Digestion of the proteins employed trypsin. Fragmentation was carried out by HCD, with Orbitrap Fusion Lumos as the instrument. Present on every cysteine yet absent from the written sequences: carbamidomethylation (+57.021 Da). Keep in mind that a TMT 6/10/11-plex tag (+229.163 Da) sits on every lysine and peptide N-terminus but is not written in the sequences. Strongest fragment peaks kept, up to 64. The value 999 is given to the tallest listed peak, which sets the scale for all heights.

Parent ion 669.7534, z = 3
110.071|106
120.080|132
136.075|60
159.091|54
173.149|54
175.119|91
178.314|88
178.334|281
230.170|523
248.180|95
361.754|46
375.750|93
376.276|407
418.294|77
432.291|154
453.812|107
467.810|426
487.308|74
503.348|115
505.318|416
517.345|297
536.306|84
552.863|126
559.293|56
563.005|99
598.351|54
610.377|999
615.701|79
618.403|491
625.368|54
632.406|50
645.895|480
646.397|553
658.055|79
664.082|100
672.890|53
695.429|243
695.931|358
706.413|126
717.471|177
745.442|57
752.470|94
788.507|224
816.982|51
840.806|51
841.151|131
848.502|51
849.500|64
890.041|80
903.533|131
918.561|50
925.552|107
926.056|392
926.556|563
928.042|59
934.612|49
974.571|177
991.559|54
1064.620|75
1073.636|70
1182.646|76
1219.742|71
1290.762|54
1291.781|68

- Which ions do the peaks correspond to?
  376.276 y1, 505.318 y2, 618.403 y3, 717.471 y4, 788.507 y5, 903.533 y6, 974.571 y7, 1073.636 y8, 375.750 b2(2+), 432.291 b3(2+), 934.612 b4, 467.810 b4(2+), 517.345 b5(2+), 552.863 b6(2+), 1219.742 b7, 610.377 b7(2+), 645.895 b8(2+), 695.429 b9(2+), 487.308 y2-H2O, 664.082 prec-NH3(3+), 136.075 imm(Y), 230.170 whole tag, 646.397 b8(2+) M+1, 695.931 b9(2+) M+1

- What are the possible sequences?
  YKLAVADAVIEK
Chance of being right: 99%
Lower-ranked matches: none

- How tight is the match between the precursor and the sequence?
  By calculation the m/z is 669.7534, which means an error of 0.0 ppm.

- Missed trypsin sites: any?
  It contains 1, located after K2.